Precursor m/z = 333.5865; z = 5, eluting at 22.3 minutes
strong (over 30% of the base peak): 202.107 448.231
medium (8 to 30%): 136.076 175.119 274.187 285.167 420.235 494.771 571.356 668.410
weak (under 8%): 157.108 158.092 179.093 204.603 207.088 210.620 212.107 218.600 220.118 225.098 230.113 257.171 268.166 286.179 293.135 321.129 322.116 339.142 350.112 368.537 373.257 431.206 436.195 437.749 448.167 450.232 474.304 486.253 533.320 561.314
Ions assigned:
mz,ion
175.119,y1 +R
274.187,y2 +V
373.257,y3 +V
474.304,y4 +T
571.356,y5 +P
286.179,y5^2
668.410,y6 +P
368.537,y10^3
285.167,b2 +RQ
448.231,b3 +Y
561.314,b4 +L
157.108,y1-H2O
158.092,y1-NH3
437.749,y8-H2O^2
494.771,y9-H2O^2
431.206,b3-NH3
257.171,a2
420.235,a3
533.320,a4
207.088,int. SH-H2O
225.098,int. SH
321.129,int. NSH-H2O
339.142,int. NSH
436.195,int. PNSH
136.076,immonium Y
Putative IDs:
  RQYLPNSHPPTVVR (confident)
PTMs: none
Formula: C74H118N24O20
Theoretical neutral mass: 1662.8954 Da
Bonds covered: 9 of 13
Protein's organism: Homo sapiens
Observed mass: 1662.896 Da
Order not shown by the fragments: R1-Q2, P5-H8

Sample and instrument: organism=Homo sapiens. Breast milk peptide extracts analysed by HPLC-high resolution MS/MS on a Q Exactive instrument; peptides matched to bovine milk proteins. Experimental condition: material: breast milk. Fragmentation: HCD.